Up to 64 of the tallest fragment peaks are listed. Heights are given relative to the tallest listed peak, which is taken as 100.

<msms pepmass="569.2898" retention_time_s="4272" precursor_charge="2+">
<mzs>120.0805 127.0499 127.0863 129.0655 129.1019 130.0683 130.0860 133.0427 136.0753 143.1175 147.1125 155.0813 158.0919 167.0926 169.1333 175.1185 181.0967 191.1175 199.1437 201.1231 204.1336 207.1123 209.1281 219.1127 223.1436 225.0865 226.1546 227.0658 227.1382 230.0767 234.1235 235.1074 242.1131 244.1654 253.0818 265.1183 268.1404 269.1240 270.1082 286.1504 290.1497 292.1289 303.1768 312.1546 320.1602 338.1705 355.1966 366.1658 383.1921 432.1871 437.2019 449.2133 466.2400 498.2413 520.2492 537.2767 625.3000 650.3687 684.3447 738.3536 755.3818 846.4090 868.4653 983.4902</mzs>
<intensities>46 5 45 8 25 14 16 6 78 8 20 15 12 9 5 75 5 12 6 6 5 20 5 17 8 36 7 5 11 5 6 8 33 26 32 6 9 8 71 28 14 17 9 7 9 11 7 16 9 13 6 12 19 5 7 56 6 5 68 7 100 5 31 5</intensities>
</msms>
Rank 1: (+26)-QDIAFAYQR (fairly confident, 85%)
Explained intensity: 73%; Protein's organism: Homo sapiens; Residues the ladder does not order: none
Assignments: y6 (755.3818), immonium Y (136.0753), y1 (175.1185), b2 (270.1082), y5 (684.3447), y4 (537.2767), immonium F (120.0805), a1 (127.0863), a2 (242.1131), b2-NH3 (253.0818), y7 (868.4653), y2-NH3 (286.1504), AY-CO internal (207.1123), y3 (466.2400), AF internal (219.1127), YQ internal (292.1289), b3-NH3 (366.1658), b1 (155.0813), AFA internal (290.1497), y1-NH3 (158.0919), AF-CO internal (191.1175), y3-NH3 (449.2133), b3 (383.1921), y2 (303.1768), AY internal (235.1074), y4-NH3 (520.2492), y6-NH3 (738.3536), a3 (355.1966), b4-NH3 (437.2019), y8 (983.4902)

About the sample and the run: The sample was sourced from Homo sapiens. The protein sample was treated with trypsin for digestion. MS instrument: Q Exactive HF | fragmentation: HCD.